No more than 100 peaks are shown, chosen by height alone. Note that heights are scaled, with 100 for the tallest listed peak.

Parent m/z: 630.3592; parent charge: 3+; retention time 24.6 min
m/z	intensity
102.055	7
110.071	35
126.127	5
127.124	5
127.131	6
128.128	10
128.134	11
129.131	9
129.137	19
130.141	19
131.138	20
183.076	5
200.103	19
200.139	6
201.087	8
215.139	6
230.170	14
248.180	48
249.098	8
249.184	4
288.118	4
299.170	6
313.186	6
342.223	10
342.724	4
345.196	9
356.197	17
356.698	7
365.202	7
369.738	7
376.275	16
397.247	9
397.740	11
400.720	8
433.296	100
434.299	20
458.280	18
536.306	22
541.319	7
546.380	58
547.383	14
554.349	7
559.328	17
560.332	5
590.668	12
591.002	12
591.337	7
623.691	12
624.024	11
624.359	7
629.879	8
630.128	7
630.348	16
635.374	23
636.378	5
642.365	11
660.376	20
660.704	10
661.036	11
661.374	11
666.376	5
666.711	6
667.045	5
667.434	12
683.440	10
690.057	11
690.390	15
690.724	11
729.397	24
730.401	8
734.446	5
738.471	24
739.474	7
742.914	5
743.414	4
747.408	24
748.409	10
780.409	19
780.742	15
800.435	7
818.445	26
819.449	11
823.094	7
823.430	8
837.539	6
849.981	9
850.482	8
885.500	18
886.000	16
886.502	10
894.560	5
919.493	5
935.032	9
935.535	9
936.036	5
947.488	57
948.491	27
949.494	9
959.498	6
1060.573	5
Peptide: (+229.16)-VGPALAVGC(+57.02)TVVC(+57.02)K(+229.16)
Chance of being right: 0.90
Runners-up: none
Modifications: a TMT 6/10/11-plex tag on the N-terminus, carbamidomethylation on C9, carbamidomethylation on C13 and a TMT 6/10/11-plex tag on K14 | Elemental formula: C77[13C]8H147N19[15N]2O22S2 | Error: -6.5 ppm | Bond coverage: 9 of 13 | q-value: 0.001 | Organism: Chaetomium thermophilum | Neutral mass: 1888.056 Da | Residues whose order the peaks leave open: V1-A4, C9-T10
Ion assignments: {"376.275": "y1", "536.306": "y2", "635.374": "y3", "734.446": "y4", "554.349": "b4", "667.434": "b5", "738.471": "b6", "837.539": "b7", "894.560": "b8", "230.170": "whole tag", "126.127": "tag reporter", "127.124": "tag reporter", "127.131": "tag reporter", "128.128": "tag reporter", "128.134": "tag reporter", "129.131": "tag reporter", "129.137": "tag reporter", "130.141": "tag reporter", "131.138": "tag reporter", "636.378": "y3 isotope", "739.474": "b6 isotope"}

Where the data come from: Organism: Thermochaetoides thermophila. Sample details: strain: CGMCC 3.17990; material: mycelium; medium: CCM medium; time: 3 days growth; temperature: 30, 50 and 55 °C mixed in one TMT set; fraction: 9. Protease for the digest: trypsin. The spectra come from Q Exactive Plus, and fragmentation was by HCD.